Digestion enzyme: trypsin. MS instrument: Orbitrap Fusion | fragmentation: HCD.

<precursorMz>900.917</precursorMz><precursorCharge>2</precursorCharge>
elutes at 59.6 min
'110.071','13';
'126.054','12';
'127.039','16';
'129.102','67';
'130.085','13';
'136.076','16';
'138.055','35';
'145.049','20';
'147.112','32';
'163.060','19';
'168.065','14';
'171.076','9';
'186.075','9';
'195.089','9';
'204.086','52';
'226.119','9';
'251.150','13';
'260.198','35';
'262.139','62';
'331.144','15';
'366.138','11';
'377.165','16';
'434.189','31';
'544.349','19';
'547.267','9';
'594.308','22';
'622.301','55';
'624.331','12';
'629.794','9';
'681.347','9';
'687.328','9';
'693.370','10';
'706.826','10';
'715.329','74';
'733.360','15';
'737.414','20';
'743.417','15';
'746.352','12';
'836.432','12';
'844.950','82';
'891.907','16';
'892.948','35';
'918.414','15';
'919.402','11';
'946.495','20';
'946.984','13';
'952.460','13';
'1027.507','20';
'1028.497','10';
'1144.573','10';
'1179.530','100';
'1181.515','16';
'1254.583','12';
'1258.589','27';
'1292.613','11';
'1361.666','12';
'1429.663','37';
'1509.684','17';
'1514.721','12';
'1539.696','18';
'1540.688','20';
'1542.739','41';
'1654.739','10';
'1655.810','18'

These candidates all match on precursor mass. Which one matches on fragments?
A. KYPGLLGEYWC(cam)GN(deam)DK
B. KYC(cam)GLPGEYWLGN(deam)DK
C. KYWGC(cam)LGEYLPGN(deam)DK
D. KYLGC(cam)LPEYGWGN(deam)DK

B

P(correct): 99%
Ion assignments:
| m/z | ion |
|---|---|
| 1179.530 | y10 |
| 715.329 | y6-H2O |
| 129.102 | y1-H2O |
| 262.139 | y2 |
| 622.301 | b5 |
| 147.112 | y1 |
| 434.189 | y4 |
| 594.308 | a5 |
| 1540.688 | b13 isotope |
| 1539.696 | b13 |
| 1509.684 | y13 |
| 377.165 | y3 |
| 891.907 | prec-H2O++ |
| 136.076 | imm(Y) |
| 733.360 | y6 |
| 331.144 | int(C(cam)GL) |
| 130.085 | y1-NH3 |
| 746.352 | int(PGEYWL) |
| 1254.583 | b10 |
| 1292.613 | y11 |
| 1654.739 | b14 |
| 547.267 | y5 |